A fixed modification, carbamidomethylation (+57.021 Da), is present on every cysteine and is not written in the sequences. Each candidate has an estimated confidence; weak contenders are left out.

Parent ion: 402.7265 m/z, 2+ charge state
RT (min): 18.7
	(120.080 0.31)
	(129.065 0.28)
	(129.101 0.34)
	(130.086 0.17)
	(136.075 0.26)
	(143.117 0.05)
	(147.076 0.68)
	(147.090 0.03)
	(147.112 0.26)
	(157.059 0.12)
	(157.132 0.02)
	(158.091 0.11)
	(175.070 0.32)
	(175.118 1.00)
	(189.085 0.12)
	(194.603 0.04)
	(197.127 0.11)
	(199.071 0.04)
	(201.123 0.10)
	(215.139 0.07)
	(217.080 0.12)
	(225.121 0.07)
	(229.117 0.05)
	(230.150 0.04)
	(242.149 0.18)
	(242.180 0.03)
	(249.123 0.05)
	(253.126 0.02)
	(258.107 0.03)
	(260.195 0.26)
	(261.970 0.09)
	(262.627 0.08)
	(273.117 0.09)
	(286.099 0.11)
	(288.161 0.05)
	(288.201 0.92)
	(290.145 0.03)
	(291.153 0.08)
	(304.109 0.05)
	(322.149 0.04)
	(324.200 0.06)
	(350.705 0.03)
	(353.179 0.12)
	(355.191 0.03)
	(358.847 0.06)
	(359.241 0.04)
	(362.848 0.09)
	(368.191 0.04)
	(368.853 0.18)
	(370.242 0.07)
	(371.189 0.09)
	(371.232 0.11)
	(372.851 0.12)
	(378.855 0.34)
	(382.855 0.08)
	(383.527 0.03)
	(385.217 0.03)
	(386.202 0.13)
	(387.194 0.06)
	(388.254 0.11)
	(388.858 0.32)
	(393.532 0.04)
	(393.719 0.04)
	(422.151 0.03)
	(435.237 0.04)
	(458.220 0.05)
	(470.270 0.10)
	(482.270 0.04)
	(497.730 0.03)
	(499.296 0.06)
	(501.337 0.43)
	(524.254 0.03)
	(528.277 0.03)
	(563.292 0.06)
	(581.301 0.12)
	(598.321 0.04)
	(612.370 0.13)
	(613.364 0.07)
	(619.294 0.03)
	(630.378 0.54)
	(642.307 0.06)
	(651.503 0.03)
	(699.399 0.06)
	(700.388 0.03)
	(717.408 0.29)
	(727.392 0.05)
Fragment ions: 147.112 = y1; 260.195 = y2; 388.254 = y3; 501.337 = y4; 630.378 = y5; 717.408 = y6; 175.070 = b2; 304.109 = b3; 129.101 = y1-H2O; 130.086 = y1-NH3; 370.242 = y3-H2O; 612.370 = y5-H2O; 699.399 = y6-H2O; 700.388 = y6-NH3; 157.059 = b2-H2O; 286.099 = b3-H2O; 147.076 = a2; 393.719 = parent-H2O(2+); 353.179 = int(ELQ-H2O); 371.189 = int(ELQ); 458.220 = int(SELQ)
Possible identities: {"SSELQIK": "almost certain"}
PTMs: none
Chemical formula: C34H61N9O13
Error: -0.5 ppm
Share of listed intensity explained: 37%
Backbone bonds with an ion: 6 of 6
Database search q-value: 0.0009
Species: Caenorhabditis elegans

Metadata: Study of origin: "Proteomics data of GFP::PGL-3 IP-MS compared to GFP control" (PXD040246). Organism of origin: Caenorhabditis elegans. The digestion used trypsin. The peptide ions were fragmented by HCD; the mass spectrometer was Orbitrap Exploris 480.